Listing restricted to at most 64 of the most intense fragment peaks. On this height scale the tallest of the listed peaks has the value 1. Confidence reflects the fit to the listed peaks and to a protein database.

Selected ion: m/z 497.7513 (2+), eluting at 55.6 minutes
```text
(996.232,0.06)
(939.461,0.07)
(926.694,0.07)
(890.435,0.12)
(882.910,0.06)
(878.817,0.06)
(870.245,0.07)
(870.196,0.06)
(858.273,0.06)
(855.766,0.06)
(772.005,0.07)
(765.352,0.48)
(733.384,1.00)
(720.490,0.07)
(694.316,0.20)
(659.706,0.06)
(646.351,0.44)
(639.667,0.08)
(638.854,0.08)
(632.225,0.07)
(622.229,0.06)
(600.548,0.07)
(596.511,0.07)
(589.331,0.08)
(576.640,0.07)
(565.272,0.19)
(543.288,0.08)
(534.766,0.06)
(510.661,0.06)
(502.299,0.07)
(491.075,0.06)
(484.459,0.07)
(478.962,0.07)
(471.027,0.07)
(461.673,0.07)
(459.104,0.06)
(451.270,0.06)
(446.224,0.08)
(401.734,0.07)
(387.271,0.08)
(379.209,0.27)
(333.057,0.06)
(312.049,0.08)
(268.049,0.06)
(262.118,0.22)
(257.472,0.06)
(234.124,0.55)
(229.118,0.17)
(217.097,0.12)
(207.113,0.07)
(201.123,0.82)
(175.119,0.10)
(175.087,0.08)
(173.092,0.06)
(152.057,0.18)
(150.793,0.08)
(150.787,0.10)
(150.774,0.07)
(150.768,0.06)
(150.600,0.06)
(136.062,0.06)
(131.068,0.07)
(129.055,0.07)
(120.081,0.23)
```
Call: NFSGSDVLR, 0.99
Theoretical neutral mass: 993.4880 Da | Precursor mass error: +0.1 ppm | Intensity explained: 33% | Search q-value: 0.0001 | Organism: Chlamydomonas reinhardtii | Observed mass: 993.488 Da | Residues the ladder does not order: N1-F2, V7-L8
What each peak is: 733.384 (y7) | 234.124 (a2) | 646.351 (y6) | 120.081 (F immonium) | 262.118 (b2) | 175.119 (y1) | 589.331 (y5) | 387.271 (y3) | 502.299 (y4)

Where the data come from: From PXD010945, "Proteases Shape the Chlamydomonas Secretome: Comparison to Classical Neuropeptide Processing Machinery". Source species: Chlamydomonas reinhardtii. Soluble mating secretome separated by SDS-PAGE, gel slices in-gel digested with trypsin; nanoUPLC C18 reversed-phase, 3-35% acetonitrile gradient, Orbitrap Fusion DDA; Mascot search. Sample details: material: soluble secretome of mating gametes; extract: SDS-PAGE gel slice, tryptic digest. The sample was digested using trypsin. Mass spectrometer used: Orbitrap Fusion.